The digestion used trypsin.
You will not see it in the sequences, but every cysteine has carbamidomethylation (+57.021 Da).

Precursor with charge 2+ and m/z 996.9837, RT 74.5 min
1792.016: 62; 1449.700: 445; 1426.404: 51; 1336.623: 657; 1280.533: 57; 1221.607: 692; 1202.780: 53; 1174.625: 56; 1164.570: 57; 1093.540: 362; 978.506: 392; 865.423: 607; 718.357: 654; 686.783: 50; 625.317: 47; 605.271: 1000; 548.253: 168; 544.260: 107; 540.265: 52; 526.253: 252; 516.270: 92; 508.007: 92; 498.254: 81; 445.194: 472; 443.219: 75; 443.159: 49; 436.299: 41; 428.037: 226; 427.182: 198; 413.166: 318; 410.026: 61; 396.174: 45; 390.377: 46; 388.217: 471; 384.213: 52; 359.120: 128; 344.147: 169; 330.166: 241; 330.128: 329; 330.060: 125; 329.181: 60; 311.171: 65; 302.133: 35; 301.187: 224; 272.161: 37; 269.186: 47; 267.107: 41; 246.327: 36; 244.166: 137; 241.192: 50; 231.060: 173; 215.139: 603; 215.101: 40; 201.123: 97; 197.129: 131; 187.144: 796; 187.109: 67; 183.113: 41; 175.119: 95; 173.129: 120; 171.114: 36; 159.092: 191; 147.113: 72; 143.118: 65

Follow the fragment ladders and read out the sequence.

The precursor at m/z 996.9837, charge 2+, has a neutral mass of 1991.953 Da.

y series (read from the C-terminus; start 19.018, water plus a proton):
y1 147.113: +128.095 = K
y2 244.166: +97.053 = P
y3 301.187: +57.021 = G
y4 388.217: +87.030 = S
y5 548.253: +160.036 = C(+57.02)
y6 605.271: +57.018 = G
y7 718.357: +113.086 = L/I
y8 865.423: +147.066 = F
y9 978.506: +113.083 = L/I
y10 1093.540: +115.034 = D
y11 1164.570: +71.030 = A
y12 1221.607: +57.037 = G
y13 1336.623: +115.016 = D
y14 1449.700: +113.077 = L/I
Mass difference, last y ion to MH+: 543.26 = an unresolved gap

b series | from N-terminus | start H+ (1.007):
b2 215.139: +214.132 = maybe L/I + T; order not shown
b3 330.166: +115.027 = D
b4 445.194: +115.028 = D
b5 544.260: +99.066 = V

Sequence with mass gaps: <214.132>DDVLDGADLFLGCSGPK. L = Leu or Ile.

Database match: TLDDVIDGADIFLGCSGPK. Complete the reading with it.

Gap 214.132 -> TL (214.132)
Peptide mass: 1991.951 Da (calculated).

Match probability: 0.99
Interpreted peaks:
int LG-CO	143.118
y_1	147.113
int LG	171.114
int DV-CO	187.109
a_2	187.144
b_2-H2O	197.129
int DV	215.101
b_2	215.139
int DD	231.060
y_2	244.166
y_3	301.187
int DDV	330.128
b_3	330.166
int LDD	344.147
int DGAD	359.120
y_4	388.217
b_4-H2O	427.182
b_4	445.194
a_5	516.270
b_5-H2O	526.253
b_5	544.260
y_5	548.253
y_6	605.271
y_7	718.357
y_8	865.423
y_9	978.506
y_10	1093.540
y_11	1164.570
y_12	1221.607
y_13	1336.623
y_14	1449.700